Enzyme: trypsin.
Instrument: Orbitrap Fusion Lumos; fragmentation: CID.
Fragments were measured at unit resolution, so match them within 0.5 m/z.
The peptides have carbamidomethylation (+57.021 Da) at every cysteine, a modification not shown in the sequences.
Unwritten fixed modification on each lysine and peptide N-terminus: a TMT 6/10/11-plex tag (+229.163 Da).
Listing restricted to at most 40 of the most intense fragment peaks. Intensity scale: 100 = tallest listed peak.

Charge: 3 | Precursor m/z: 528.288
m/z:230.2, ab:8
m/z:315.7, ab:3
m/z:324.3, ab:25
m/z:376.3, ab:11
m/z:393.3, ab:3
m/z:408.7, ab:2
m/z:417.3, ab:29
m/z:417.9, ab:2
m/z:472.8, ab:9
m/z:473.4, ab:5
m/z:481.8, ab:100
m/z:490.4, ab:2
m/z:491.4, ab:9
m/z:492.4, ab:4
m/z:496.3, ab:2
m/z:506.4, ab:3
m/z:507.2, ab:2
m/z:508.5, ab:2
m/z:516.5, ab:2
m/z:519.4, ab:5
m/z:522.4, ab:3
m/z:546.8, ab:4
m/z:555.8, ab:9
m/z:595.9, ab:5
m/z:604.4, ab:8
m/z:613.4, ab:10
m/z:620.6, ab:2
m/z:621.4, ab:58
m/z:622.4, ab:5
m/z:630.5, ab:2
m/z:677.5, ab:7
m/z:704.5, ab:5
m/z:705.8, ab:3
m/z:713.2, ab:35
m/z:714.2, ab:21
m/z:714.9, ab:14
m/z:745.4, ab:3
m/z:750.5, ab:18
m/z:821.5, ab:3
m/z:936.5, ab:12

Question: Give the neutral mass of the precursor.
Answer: Computed: 1581.842 Da. Method: (m/z − 1.00728) × 3.

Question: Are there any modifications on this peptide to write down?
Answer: The answer is no.

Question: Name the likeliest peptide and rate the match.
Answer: YLDEADRDK
Confidence: secure

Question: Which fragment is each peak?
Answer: 324.3 is y3 2+ | 376.3 is y1 | 393.3 is b1 | 417.3 is y5 2+ | 472.8 is y6-H2O 2+ | 481.8 is y6 2+ | 491.4 is y2 | 506.4 is b2 | 522.4 is precursor-H2O 3+ | 546.8 is b7 2+ | 621.4 is b3 | 622.4 is b3 13C | 630.5 is y3-NH3 | 745.4 is y4-NH3 | 750.5 is b4 | 821.5 is b5 | 936.5 is b6

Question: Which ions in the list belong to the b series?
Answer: b1, b2, b3, b4, b5, b6 and b7.

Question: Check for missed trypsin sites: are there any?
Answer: Uncut after R7; total 1.

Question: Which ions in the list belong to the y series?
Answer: y1, y2, y3, y5 and y6.

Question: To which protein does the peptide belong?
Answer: High mobility group protein 20A (HMG20A, Q9NP66), residues 152 to 160.